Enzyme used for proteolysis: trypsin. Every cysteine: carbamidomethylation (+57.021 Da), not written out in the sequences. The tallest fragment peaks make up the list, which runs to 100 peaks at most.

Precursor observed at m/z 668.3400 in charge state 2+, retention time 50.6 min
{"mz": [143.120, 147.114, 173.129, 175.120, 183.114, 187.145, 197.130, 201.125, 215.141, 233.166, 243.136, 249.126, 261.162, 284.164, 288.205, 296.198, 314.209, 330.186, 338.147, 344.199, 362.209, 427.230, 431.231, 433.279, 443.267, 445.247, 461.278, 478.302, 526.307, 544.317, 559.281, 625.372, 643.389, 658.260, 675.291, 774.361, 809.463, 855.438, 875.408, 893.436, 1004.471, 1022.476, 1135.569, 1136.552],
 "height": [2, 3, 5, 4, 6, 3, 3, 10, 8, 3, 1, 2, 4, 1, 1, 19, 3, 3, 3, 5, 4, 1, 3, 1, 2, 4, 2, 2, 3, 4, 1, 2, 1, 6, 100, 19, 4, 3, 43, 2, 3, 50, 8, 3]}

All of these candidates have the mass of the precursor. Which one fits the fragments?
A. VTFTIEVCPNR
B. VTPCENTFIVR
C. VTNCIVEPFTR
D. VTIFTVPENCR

Selected: D, VTIFTVPENCR. Matches among the b and y ions: 4 for A, 3 for B, 3 for C and 10 for D.

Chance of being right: 99%
Ion assignments:
- 675.291: y5
- 1022.476: y8
- 875.408: y7
- 774.361: y6
- 296.198: b3-H2O
- 201.125: b2
- 1135.569: y9
- 215.141: internal-TI
- 183.114: b2-H2O
- 658.260: y5-NH3
- 344.199: internal-TIF-H2O
- 173.129: a2
- 261.162: internal-IF
- 445.247: internal-FTVP
- 362.209: internal-TIF
- 544.317: b5-H2O
- 175.120: y1
- 1004.471: y8-H2O
- 314.209: b3
- 187.145: internal-TI-CO
- 233.166: internal-IF-CO
- 338.147: y5++
- 197.130: internal-VP
- 461.278: b4
- 443.267: b4-H2O
- 249.126: internal-FT
- 643.389: b6-H2O
- 559.281: y9-H2O++